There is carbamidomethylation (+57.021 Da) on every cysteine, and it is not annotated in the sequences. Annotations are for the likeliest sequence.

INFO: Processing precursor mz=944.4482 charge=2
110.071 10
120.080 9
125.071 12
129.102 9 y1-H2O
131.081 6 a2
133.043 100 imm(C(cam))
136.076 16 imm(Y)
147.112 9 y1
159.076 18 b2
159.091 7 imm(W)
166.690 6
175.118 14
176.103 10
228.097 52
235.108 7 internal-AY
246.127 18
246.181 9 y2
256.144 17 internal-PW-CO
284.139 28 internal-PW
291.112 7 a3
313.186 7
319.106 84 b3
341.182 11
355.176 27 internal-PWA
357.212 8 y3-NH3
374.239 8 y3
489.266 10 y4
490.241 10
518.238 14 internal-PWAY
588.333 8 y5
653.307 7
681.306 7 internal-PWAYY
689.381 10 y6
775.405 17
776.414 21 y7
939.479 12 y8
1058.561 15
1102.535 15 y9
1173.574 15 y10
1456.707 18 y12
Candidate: SACIPWAYYSTVDQVK
Certainty: secure
Not ruled out: nothing close
Modified residues: only the fixed ones; Formula: C86H126N20O26S; Calculated mass: 1886.8873 Da; Precursor error: -2.9 ppm; Matched intensity: 71%; Cleavages seen: 13 of 15; Source protein: Ceruloplasmin (CP, P00450); Residues: 872-887; Protein's organism: Homo sapiens

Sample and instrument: In terms of species, the sample is from Homo sapiens. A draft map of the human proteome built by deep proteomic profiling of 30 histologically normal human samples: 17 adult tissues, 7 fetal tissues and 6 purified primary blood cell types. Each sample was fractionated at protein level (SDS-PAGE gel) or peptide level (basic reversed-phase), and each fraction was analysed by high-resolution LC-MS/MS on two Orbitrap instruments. Recorded for this sample: clinical group: histologically normal; time: adult; material: kidney; extract: SDS-PAGE gel protein fractionation; method: gel fractionation, LTQ Orbitrap Velos; fraction: 29. Acquired with HCD fragmentation.